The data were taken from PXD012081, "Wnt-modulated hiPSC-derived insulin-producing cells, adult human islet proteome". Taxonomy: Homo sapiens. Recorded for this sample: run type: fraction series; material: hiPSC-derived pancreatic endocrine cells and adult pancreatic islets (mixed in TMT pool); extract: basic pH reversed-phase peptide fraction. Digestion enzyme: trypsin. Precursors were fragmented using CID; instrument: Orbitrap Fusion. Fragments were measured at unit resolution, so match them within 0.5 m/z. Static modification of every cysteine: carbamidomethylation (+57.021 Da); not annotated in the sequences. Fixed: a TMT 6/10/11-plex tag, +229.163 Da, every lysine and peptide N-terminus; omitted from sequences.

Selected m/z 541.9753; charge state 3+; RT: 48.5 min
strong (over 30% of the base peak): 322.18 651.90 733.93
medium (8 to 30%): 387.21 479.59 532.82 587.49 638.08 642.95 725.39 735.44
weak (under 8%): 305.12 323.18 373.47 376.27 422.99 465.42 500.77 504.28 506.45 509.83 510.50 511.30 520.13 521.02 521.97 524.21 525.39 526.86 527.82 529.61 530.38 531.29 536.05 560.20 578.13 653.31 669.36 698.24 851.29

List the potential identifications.
GKEALESEFR
Chance of being right: 0.99

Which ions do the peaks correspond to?
305.12 y2-NH3 | 322.18 y2 | 387.21 b3++ | 479.59 b5++ | 587.49 b7++ | 642.95 b8-H2O++ | 651.90 b8++ | 669.36 y9++ | 725.39 b9++ | 851.29 y7

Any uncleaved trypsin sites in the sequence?
1, namely after K2.

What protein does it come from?
Exocyst complex component 7 (EXOC7, Q9UPT5), residues 146 to 155.

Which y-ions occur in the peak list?
y2, y7 and y9.